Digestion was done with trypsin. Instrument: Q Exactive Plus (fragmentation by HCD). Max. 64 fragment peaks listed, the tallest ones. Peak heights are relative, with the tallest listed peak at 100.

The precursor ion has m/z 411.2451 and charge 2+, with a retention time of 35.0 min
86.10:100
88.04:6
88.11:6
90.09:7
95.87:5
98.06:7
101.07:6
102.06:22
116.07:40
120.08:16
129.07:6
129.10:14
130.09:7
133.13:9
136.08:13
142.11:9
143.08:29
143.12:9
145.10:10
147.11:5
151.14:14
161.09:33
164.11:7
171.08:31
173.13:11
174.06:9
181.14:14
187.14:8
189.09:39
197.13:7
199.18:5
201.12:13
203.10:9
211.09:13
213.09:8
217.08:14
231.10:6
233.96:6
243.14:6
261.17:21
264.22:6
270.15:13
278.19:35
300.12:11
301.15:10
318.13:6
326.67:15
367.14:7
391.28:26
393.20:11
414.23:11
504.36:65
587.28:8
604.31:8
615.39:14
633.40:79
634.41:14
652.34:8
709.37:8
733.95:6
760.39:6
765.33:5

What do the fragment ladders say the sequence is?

The precursor has m/z 411.2451 and charge 2+, which gives a neutral mass of 820.476 Da.

With water plus a proton (19.018) as the starting point, the y ladder from the C-terminus reads:
y1 181.14: +162.12 = R(+6.02)
y2 278.19: +97.05 = P
y3 391.28: +113.09 = L/I
y4 504.36: +113.08 = L/I
y5 633.40: +129.04 = E
Gap from the last y ion to MH+: 188.08 = perhaps S + T (order unknown)

Stepping through the b ions from the N-terminus, beginning from a proton (1.007):
b2 189.09: +188.08 = perhaps S + T (order unknown)
b3 318.13: +129.04 = E

Combined: <gap 188.08>ELLPR[Label:13C(6)]. These steps give only the mass of each gap. Read L as L or I.

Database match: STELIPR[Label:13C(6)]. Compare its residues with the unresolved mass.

The gap of 188.08 is ST, calculated 188.080.
Calculated mass 820.475 Da; observed 820.476 Da.

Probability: 99%
Peak identities: 86.10 = imm L/I; 102.06 = imm E; 161.09 = a2; 164.11 = y1-17; 171.08 = b2-18; 181.14 = y1; 189.09 = b2; 203.10 = int. TE-28; 213.09 = int. TE-18; 231.10 = int. TE; 243.14 = int. EL; 261.17 = y2-17; 278.19 = y2; 300.12 = b3-18; 318.13 = b3; 391.28 = y3; 504.36 = y4; 615.39 = y5-18; 633.40 = y5